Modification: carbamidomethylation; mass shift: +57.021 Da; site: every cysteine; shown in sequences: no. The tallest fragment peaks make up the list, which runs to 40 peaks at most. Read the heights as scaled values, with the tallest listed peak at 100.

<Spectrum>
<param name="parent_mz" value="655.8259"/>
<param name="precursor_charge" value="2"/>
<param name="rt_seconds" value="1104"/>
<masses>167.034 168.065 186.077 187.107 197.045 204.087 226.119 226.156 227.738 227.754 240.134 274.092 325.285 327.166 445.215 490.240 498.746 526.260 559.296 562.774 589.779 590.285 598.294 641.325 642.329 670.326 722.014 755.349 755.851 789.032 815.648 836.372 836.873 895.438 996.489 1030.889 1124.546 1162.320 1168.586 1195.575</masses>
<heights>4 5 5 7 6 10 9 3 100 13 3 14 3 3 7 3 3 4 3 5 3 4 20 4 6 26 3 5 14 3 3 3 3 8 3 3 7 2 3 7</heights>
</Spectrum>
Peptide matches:
  RNSSPQPQTQAP [almost certain, 99%]
Modifications: none; Formula: C53H87N19O20; Explained intensity: 34%; Neutral mass: 1309.637 Da
Ion assignments:
* 187.11 = y2
* 641.33 = y6
* 445.22 = b4
* 670.33 = b6
* 895.44 = b8
* 996.49 = b9
* 498.75 = b9^2
* 1124.55 = b10
* 562.77 = b10^2
* 1195.58 = b11
* 598.29 = b11^2
* 526.26 = y5-18
* 589.78 = b11-17^2
* 642.33 = a6
* 327.17 = internal PQT
* 590.29 = b11-17^2 M+1

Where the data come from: The proteins underwent trypsin digestion. Fragmentation technique: HCD.